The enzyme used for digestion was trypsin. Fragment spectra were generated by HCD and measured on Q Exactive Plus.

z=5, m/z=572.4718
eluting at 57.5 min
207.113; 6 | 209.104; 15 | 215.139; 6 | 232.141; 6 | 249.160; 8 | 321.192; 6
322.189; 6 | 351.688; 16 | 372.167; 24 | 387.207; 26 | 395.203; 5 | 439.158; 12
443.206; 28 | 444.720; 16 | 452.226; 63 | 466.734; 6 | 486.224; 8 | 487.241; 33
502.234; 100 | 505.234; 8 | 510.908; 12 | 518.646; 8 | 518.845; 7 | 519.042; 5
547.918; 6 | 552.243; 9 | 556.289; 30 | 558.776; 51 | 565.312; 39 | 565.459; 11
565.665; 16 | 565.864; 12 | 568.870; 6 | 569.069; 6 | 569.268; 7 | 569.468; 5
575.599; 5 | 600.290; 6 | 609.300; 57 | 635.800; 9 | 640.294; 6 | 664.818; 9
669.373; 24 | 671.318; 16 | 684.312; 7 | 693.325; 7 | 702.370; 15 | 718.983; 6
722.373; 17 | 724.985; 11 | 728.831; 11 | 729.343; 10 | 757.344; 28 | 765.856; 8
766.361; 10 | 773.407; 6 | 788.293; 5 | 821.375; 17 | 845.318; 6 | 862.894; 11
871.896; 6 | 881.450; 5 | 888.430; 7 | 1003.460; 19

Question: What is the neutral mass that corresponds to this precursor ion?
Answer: Subtract 1.00728 from the m/z and multiply the result by 5: 2857.323 Da.

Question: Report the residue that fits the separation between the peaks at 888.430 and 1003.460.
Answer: Between the peaks lies a gap of 115.030, matching aspartate (D), for which the residue mass is 115.027.

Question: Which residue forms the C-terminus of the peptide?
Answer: Arginine [R].

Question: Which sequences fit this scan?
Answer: YAHAILPDHHDAN[Deamidated]GQTIDDAHIGYGR (prob. 0.95)

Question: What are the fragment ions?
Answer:
ion	m/z
a2	207.113
int. AH	209.104
int. TI	215.139
y2	232.141
int. HAI	322.189
y6++	351.688
b3	372.167
y7++	387.207
y3	395.203
int. HDAN[Deamidated]	439.158
b4	443.206
y8++	444.720
y4	452.226
b13+++	486.224
y9++	502.234
b14+++	505.234
b15+++	547.918
b5	556.289
y10++	558.776
y5	565.312
p-H2O^5	568.870
p-NH3^5	569.069
p-NH3^5 iso1	569.268
p-NH3^5 iso2	569.468
y11-H2O++	600.290
y11++	609.300
b11++	635.800
y12-NH3++	664.818
b6	669.373
b12++	671.318
y13-NH3++	693.325
y6	702.370
b13++	728.831
b14++	757.344
y7	773.407
b15++	821.375
b16-H2O++	862.894
b16++	871.896
b8	881.450
y8	888.430
y9	1003.460

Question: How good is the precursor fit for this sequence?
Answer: Calculated m/z 572.4706 implies an error of +2.0 ppm.

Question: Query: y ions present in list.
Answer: y2, y3, y4, y5, y6, y7, y8, y9, y10 and y11.

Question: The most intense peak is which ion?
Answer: Peak at m/z 502.234, assigned y9++: the last 9 residues (DDAHIGYGR), charge 2+.